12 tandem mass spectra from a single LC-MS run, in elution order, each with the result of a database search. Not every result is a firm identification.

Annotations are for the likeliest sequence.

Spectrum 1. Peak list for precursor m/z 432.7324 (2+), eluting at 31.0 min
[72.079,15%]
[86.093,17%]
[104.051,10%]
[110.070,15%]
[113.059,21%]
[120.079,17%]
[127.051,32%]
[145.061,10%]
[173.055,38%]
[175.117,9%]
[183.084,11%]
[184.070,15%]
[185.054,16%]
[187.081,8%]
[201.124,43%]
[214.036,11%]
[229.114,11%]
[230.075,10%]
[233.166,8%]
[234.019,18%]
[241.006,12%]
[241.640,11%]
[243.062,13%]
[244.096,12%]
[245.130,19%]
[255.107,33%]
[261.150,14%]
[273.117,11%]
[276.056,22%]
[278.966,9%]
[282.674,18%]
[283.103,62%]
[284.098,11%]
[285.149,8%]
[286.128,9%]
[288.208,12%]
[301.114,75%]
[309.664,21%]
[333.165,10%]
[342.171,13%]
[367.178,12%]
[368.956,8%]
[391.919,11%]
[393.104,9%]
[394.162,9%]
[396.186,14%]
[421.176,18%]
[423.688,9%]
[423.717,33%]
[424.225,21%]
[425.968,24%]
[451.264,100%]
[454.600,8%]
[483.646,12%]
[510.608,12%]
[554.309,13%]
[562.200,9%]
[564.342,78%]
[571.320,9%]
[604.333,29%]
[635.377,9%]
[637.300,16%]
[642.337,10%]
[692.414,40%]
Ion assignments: 86.093 is immonium L/I | 145.061 is a2 | 173.055 is b2 | 175.117 is y1 | 230.075 is b3 | 273.117 is a4 | 282.674 is y4(2+) | 283.103 is b4-H2O | 288.208 is y2 | 301.114 is b4 | 396.186 is b5-H2O | 423.717 is precursor-H2O(2+) | 424.225 is precursor-NH3(2+) | 451.264 is y3 | 564.342 is y4 | 635.377 is y5 | 692.414 is y6
Suggested sequence: GDGAIYLR
Probability correct: 99%
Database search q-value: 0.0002
Protein match: 3'(2'),5'-bisphosphate nucleotidase (L484_020691, W9QUB9)
Position in protein: 274-281

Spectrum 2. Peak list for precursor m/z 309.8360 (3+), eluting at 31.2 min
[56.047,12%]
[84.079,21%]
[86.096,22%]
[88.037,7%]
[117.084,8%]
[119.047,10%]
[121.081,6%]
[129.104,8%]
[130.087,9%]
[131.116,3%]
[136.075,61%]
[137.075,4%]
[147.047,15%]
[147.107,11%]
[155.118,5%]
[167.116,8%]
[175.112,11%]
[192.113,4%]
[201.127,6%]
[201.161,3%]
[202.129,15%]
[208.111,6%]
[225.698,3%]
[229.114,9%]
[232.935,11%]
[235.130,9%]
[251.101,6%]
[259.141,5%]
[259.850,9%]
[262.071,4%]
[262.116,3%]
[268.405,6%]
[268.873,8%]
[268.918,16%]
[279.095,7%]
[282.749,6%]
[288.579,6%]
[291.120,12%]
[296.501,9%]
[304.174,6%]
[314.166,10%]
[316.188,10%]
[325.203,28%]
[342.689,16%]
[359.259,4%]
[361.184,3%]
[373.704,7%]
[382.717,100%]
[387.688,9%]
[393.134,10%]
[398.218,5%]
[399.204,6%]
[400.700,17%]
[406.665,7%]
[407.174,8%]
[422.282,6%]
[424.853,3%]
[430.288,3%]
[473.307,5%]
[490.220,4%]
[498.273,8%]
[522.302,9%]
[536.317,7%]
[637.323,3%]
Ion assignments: 84.079 is immonium K-NH3 | 86.096 is immonium L/I | 130.087 is y1-NH3 | 136.075 is immonium Y | 251.101 is a2 | 279.095 is b2 | 325.203 is y5(2+) | 382.717 is y6(2+) | 422.282 is y3 | 536.317 is y4
Suggested sequence: YDLNFKK
Probability correct: 90%
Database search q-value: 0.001
Protein match: phosphopyruvate hydratase (L484_004312, W9SEQ1)
Position in protein: 319-325

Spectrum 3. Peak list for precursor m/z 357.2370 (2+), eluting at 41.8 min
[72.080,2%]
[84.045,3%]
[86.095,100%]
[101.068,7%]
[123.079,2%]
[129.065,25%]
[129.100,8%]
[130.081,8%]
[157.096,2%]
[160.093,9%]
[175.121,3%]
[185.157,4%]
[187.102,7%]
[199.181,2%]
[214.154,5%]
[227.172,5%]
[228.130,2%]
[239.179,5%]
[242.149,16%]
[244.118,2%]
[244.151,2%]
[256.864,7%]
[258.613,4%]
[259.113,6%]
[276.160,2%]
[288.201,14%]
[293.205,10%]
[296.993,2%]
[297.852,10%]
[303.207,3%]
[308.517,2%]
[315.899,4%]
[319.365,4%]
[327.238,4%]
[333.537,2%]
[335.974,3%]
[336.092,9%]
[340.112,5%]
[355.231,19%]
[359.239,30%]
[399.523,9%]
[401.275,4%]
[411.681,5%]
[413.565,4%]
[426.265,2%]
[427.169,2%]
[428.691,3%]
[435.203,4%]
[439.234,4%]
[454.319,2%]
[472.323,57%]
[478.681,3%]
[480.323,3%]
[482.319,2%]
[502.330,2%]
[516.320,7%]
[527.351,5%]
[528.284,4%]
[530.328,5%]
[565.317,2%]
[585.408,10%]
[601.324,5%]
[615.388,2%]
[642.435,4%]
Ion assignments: 86.095 is immonium L/I | 129.065 is b2 | 175.121 is y1 | 199.181 is internal-LL-CO | 214.154 is a3 | 227.172 is internal-LL | 242.149 is b3 | 288.201 is y2 | 293.205 is y5(2+) | 327.238 is a4 | 355.231 is b4 | 359.239 is y3 | 426.265 is b5 | 472.323 is y4 | 585.408 is y5 | 642.435 is y6
Suggested sequence: AGLLALR
Probability correct: 65%
Could also be: AGIIALR (35%)
Leucine and isoleucine cannot be told apart here.

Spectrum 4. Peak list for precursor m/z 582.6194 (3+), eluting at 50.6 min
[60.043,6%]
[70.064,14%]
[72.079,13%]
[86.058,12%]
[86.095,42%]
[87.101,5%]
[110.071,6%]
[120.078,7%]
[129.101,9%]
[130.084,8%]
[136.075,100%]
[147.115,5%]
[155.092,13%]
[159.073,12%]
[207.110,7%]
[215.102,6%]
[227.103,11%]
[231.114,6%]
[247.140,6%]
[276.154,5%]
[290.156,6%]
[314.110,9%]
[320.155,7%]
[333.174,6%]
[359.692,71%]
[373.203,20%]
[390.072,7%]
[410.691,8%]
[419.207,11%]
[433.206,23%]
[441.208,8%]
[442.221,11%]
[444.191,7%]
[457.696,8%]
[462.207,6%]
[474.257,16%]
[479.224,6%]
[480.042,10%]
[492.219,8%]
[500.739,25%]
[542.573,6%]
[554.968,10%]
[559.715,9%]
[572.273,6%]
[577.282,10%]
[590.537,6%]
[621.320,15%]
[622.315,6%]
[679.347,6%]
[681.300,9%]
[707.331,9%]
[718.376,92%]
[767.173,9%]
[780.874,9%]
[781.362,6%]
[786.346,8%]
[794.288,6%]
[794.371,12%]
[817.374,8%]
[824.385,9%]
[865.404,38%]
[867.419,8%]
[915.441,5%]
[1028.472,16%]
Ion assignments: 70.064 is immonium P | 86.095 is immonium L/I | 110.071 is immonium H | 129.101 is y1-H2O | 130.084 is y1-NH3 | 136.075 is immonium Y | 147.115 is y1 | 227.103 is internal-PE | 276.154 is y2 | 359.692 is y6(2+) | 373.203 is y3 | 433.206 is b8(2+) | 474.257 is y4 | 572.273 is internal-PFTPE | 621.320 is y5 | 679.347 is b6 | 718.376 is y6 | 794.371 is b7 | 865.404 is b8 | 1028.472 is b9
Suggested sequence: IEEHGIDAYPFTPEK
Probability correct: 99%
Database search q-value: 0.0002
Protein match: protein-disulfide reductase (L484_027762, W9S1Q2)
Position in protein: 302-316

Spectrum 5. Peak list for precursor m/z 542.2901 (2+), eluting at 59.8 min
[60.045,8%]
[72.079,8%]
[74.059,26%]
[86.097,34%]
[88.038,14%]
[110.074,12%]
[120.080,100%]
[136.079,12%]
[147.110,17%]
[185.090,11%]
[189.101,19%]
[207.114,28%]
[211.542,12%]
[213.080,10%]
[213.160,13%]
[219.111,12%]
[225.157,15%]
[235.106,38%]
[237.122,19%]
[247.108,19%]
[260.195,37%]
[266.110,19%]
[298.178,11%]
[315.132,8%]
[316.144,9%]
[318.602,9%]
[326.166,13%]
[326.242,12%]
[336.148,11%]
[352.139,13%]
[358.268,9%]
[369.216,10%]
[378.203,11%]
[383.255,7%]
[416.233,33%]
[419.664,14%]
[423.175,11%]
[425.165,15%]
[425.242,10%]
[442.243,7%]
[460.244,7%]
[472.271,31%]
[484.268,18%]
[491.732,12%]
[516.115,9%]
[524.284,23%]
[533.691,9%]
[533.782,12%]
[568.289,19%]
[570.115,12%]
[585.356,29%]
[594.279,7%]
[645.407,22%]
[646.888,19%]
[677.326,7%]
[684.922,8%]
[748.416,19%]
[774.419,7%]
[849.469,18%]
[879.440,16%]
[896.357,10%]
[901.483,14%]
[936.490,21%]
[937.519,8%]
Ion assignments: 60.045 is immonium S | 74.059 is immonium T | 86.097 is immonium L/I | 88.038 is immonium D | 120.080 is immonium F | 147.110 is y1 | 207.114 is a2 | 235.106 is b2 | 260.195 is y2 | 326.166 is internal-LPD | 336.148 is b3 | 416.233 is y7-H2O(2+) | 425.242 is y7(2+) | 460.244 is y8-NH3(2+) | 472.271 is y4 | 533.782 is precursor-NH3(2+) | 585.356 is y5 | 594.279 is b5-H2O | 748.416 is y6 | 849.469 is y7 | 936.490 is y8
Suggested sequence: FSTYLPDIK
Probability correct: 50%
Could also be: FSTYLPDLK (50%)
Leucine and isoleucine cannot be told apart here.

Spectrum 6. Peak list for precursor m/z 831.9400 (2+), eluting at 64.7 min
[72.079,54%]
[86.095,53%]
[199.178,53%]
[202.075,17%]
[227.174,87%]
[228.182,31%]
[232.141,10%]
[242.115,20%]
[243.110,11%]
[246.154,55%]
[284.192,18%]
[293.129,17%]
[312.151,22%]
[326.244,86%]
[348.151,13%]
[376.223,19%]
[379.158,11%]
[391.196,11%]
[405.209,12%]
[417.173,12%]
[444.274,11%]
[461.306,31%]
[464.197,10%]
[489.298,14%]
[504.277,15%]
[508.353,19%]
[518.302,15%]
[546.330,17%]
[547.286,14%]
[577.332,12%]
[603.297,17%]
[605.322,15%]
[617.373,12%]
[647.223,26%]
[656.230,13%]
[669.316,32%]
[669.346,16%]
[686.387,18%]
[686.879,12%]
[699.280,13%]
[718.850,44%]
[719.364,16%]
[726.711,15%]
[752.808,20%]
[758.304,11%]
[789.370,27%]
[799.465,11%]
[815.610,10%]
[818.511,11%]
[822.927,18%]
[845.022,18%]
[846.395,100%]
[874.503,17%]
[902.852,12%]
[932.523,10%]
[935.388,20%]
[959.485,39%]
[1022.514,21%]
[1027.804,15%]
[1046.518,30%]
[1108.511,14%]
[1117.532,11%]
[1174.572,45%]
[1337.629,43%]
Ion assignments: 72.079 is immonium V | 86.095 is immonium L/I | 199.178 is a2 | 227.174 is b2 | 246.154 is y2 | 326.244 is b3 | 376.223 is internal-LVY | 379.158 is internal-YGAS | 391.196 is internal-VYGA | 489.298 is b4 | 546.330 is b5 | 617.373 is b6 | 669.316 is y13(2+) | 686.387 is b7-H2O | 718.850 is y14(2+) | 789.370 is y7 | 799.465 is b8-H2O | 822.927 is precursor-H2O(2+) | 846.395 is y8 | 874.503 is b9 | 959.485 is y9 | 1046.518 is y10 | 1117.532 is y11 | 1174.572 is y12 | 1337.629 is y13
Suggested sequence: ILVYGASLGGEIEDAR
Probability correct: 99%
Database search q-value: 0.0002

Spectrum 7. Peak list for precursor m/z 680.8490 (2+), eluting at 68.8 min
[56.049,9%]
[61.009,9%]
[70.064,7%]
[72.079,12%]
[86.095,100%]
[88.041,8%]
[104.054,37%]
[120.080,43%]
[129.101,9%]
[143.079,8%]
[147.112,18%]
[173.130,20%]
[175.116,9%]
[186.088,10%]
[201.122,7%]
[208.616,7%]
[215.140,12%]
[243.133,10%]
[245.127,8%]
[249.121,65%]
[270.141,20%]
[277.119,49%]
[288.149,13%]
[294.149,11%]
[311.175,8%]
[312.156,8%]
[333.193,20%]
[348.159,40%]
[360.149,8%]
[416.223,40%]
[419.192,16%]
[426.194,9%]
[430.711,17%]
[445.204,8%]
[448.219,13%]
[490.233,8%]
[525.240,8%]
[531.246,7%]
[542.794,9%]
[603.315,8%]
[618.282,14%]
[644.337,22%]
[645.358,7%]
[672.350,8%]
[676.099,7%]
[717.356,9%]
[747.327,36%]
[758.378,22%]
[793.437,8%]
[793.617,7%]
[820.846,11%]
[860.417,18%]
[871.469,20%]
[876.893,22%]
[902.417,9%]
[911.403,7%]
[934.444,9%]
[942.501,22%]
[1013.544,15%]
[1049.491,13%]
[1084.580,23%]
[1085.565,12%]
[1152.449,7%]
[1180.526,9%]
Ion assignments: 70.064 is immonium P | 72.079 is immonium V | 86.095 is immonium L/I | 88.041 is immonium D | 120.080 is immonium F | 129.101 is y1-H2O | 147.112 is y1 | 249.121 is a2 | 277.119 is b2 | 312.156 is internal-PVD | 333.193 is y2 | 348.159 is b3 | 419.192 is b4 | 448.219 is y3 | 490.233 is b5 | 542.794 is y10(2+) | 603.315 is b6 | 644.337 is y5 | 717.356 is b7 | 758.378 is y6 | 871.469 is y7 | 942.501 is y8 | 1013.544 is y9 | 1084.580 is y10
Suggested sequence: FEAAALNPVDWK
Probability correct: 99%
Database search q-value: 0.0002
Protein match: Putative quinone-oxidoreductase-like protein (L484_015814, W9RLQ1)
Position in protein: 45-56

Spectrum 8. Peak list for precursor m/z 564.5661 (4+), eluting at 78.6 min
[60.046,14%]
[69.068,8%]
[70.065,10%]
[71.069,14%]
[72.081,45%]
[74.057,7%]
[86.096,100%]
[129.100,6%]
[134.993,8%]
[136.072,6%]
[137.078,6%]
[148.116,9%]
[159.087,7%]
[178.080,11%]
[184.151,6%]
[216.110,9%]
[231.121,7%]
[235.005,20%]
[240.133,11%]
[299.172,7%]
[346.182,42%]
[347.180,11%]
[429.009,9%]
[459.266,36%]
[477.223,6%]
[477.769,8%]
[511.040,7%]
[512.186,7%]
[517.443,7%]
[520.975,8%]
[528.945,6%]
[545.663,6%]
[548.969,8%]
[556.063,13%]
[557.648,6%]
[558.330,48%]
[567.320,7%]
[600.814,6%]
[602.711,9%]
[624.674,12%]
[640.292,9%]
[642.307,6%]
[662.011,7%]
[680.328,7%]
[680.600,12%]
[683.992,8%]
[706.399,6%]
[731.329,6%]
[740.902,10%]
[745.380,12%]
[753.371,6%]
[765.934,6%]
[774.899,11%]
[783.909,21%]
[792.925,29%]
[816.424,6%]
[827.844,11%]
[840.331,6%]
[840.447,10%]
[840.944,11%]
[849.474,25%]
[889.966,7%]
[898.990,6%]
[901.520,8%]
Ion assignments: 70.065 is immonium P | 72.081 is immonium V | 86.096 is immonium L/I | 240.133 is b2-H2O | 346.182 is y3 | 459.266 is y4 | 528.945 is b14(3+) | 558.330 is y5 | 600.814 is b10(2+) | 731.329 is b6 | 740.902 is b13-NH3(2+) | 783.909 is b14-H2O(2+) | 792.925 is b14(2+) | 840.447 is b15-H2O(2+) | 840.944 is b15-NH3(2+) | 849.474 is b15(2+) | 898.990 is b16(2+)
Suggested sequence: EKIC[Carbamidomethyl]EAIDKIPLSSLVIGNR
Probability correct: 90%
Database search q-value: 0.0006

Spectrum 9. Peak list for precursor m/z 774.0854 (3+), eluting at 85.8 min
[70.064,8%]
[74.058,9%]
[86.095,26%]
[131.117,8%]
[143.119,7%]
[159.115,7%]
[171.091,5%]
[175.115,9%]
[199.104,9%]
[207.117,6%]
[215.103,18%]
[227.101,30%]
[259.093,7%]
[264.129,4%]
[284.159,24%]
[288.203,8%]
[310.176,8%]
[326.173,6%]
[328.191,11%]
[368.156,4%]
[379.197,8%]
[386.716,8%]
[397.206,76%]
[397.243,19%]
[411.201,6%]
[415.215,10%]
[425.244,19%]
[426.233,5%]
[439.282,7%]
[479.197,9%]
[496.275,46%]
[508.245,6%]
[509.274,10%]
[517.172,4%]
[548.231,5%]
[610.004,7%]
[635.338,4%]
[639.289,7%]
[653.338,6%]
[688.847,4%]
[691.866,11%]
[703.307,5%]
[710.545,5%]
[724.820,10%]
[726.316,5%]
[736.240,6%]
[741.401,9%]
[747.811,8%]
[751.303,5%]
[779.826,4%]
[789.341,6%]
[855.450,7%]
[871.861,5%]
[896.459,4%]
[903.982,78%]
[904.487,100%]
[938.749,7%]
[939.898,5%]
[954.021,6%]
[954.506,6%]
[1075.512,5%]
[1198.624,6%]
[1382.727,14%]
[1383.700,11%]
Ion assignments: 70.064 is immonium P | 86.095 is immonium L/I | 215.103 is b2 | 227.101 is internal-PE | 284.159 is internal-SVP | 310.176 is b3-H2O | 326.173 is internal-VPE | 328.191 is b3 | 397.206 is b4-H2O | 397.243 is internal-LSVP | 415.215 is b4 | 496.275 is b5-H2O | 691.866 is y12(2+) | 741.401 is y13(2+) | 855.450 is y15(2+) | 903.982 is y16(2+) | 904.487 is y16(2+) 13C | 1198.624 is y10 | 1382.727 is y12
Suggested sequence: [Acetyl]-ATLSVPEVVPSPLEDAEQLRK
Probability correct: 90%
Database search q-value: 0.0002
Protein match: Annexin (L484_022108, W9QYY2)
Position in protein: 2-22

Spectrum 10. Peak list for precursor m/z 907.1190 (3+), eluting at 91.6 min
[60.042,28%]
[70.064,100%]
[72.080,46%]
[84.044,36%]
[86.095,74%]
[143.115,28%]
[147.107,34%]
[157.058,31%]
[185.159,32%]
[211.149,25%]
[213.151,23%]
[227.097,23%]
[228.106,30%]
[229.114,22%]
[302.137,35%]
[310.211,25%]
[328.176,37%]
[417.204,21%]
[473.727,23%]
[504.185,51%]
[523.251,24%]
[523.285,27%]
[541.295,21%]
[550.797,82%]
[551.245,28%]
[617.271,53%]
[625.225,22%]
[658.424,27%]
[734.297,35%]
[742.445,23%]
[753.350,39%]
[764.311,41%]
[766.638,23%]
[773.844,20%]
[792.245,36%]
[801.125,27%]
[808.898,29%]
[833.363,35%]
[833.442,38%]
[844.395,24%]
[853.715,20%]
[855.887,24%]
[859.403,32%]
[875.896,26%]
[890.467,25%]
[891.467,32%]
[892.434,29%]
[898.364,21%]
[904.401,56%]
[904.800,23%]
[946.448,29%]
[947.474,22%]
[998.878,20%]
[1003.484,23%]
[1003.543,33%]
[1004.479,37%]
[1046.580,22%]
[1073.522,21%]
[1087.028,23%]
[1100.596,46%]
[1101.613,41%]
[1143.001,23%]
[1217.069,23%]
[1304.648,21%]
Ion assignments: 70.064 is immonium P | 72.080 is immonium V | 84.044 is immonium E-H2O | 86.095 is immonium L/I | 550.797 is y10(2+) | 833.363 is b8 | 833.442 is y7 | 890.467 is y8 | 904.401 is b9 | 1003.484 is b10 | 1003.543 is y9 | 1100.596 is y10
Suggested sequence: AVPEGTYDAVIVDSSDPIGPAEELFK
Probability correct: 90%
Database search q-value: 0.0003
Protein match: spermidine synthase (L484_027798, W9S1V8)
Position in protein: 191-216

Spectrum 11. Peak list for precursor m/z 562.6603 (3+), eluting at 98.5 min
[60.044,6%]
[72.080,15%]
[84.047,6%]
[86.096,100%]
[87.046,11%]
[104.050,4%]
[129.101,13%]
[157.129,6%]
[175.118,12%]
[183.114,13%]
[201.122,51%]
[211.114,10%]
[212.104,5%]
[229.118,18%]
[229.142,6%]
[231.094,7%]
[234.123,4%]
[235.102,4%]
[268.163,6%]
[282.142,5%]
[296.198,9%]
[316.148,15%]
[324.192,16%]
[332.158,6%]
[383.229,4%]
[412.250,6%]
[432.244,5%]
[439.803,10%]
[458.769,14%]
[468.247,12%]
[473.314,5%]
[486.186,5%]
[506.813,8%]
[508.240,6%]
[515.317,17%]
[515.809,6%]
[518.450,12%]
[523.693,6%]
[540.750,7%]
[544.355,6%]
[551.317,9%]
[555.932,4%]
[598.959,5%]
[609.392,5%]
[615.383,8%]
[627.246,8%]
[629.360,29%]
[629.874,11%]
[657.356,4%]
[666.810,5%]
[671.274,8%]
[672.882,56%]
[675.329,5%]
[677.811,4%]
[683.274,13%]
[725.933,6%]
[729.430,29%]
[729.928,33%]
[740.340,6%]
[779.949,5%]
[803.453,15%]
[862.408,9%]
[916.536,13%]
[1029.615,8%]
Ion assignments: 60.044 is immonium S | 72.080 is immonium V | 86.096 is immonium L/I | 104.050 is immonium M | 175.118 is y1 | 201.122 is a2 | 229.118 is b2 | 316.148 is internal-LSD | 324.192 is b3-H2O | 458.769 is y9(2+) | 473.314 is y4 | 515.317 is y10(2+) | 544.355 is y5 | 615.383 is y6 | 629.360 is y12(2+) | 657.356 is b6 | 672.882 is y13(2+) | 729.430 is y14(2+) | 729.928 is y14(2+) 13C | 803.453 is y8 | 916.536 is y9 | 1029.615 is y10
Suggested sequence: EVLSDILLGMAAGLKR
Probability correct: 99%
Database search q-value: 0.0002
Protein match: EF-hand domain-containing protein (L484_003233, W9QG68)
Position in protein: 114-129

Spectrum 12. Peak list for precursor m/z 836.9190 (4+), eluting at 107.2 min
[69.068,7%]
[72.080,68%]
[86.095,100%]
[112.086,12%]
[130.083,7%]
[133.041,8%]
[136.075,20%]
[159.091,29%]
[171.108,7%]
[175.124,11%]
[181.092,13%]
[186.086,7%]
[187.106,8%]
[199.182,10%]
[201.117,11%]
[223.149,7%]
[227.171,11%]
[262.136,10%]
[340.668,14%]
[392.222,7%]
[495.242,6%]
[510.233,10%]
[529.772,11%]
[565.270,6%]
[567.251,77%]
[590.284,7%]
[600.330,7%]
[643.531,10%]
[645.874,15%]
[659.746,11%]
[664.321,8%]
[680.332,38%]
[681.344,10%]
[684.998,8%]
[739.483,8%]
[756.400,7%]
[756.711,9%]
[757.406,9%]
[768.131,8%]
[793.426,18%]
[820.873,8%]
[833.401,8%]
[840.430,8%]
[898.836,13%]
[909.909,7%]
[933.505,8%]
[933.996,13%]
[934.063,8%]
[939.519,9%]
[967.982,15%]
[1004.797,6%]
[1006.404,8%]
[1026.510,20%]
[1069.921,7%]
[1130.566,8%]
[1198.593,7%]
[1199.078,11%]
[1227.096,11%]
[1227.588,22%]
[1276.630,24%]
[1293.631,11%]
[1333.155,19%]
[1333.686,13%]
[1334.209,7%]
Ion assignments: 72.080 is immonium V | 86.095 is immonium L/I | 112.086 is immonium R-NH3 | 136.075 is immonium Y | 159.091 is immonium W | 340.668 is y6(2+) | 510.233 is y4 | 567.251 is y5 | 680.332 is y6 | 756.400 is b7 | 793.426 is y7 | 833.401 is b13(2+) | 840.430 is y15(2+) | 967.982 is b15(2+) | 1026.510 is y17(2+) | 1130.566 is b10 | 1198.593 is b19(2+) | 1227.096 is b20(2+) | 1227.588 is b20(2+) 13C | 1276.630 is b21(2+) | 1293.631 is b11 | 1333.155 is b22(2+)
Suggested sequence: VGSYVHLC[Carbamidomethyl]TLYWWLRPFGC[Carbamidomethyl]GVILGGYDR
Probability correct: 90%
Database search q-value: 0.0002
Protein match: Proteasome subunit alpha type (L484_013680, W9QQK4)
Position in protein: 116-143

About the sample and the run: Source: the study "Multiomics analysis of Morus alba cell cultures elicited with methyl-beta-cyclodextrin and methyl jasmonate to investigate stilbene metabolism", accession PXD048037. Sample: Morus alba. Digest: trypsin. The mass spectrometer used was 6550 iFunnel Q-TOF LC/MS, with CID as the fragmentation method.